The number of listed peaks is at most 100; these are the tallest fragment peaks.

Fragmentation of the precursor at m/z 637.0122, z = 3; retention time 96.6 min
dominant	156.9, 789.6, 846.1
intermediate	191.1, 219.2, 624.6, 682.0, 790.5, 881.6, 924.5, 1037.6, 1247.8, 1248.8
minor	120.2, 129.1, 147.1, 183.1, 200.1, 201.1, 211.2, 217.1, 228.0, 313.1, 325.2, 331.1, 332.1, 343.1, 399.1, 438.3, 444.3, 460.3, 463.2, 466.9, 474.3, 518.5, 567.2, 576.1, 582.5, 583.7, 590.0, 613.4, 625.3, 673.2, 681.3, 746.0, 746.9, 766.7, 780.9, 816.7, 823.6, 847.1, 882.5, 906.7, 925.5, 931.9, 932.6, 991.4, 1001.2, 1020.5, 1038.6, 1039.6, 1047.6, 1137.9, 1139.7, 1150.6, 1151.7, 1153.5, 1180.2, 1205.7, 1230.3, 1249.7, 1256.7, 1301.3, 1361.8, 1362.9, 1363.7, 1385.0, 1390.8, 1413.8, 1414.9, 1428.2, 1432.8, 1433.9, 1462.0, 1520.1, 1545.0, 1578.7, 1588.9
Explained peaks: 120.2 = immonium F; 129.1 = y1-H2O; 147.1 = y1; 191.1 = a2; 219.2 = b2; 576.1 = y9 2+; 624.6 = y10 2+; 681.3 = y11 2+; 746.0 = y12 2+; 789.6 = y13 2+; 816.7 = b14 2+; 823.6 = y6; 846.1 = y14 2+; 881.6 = y15 2+; 924.5 = y7; 925.5 = y7 13C; 1020.5 = y8-NH3; 1037.6 = y8; 1038.6 = y8 13C; 1150.6 = y9; 1151.7 = y9 13C; 1247.8 = y10; 1248.8 = y10 13C; 1361.8 = y11
Best match: FAISENPLITLREFMK (99%)
Explained intensity: 55% | Bond coverage: 12 of 15 | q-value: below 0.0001 | Taxon: Mus musculus | Order not shown by the fragments: L11-F14

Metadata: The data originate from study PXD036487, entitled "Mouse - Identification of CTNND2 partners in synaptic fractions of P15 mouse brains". This one is from Mus musculus. Sample details: strain: Swiss; material: brain synaptic membrane fraction; time: postnatal day 15. enzyme=trypsin. Mass spectrometer: Orbitrap Fusion. Fragmentation method: HCD. Fragments were measured at unit resolution, so match them within 0.5 m/z.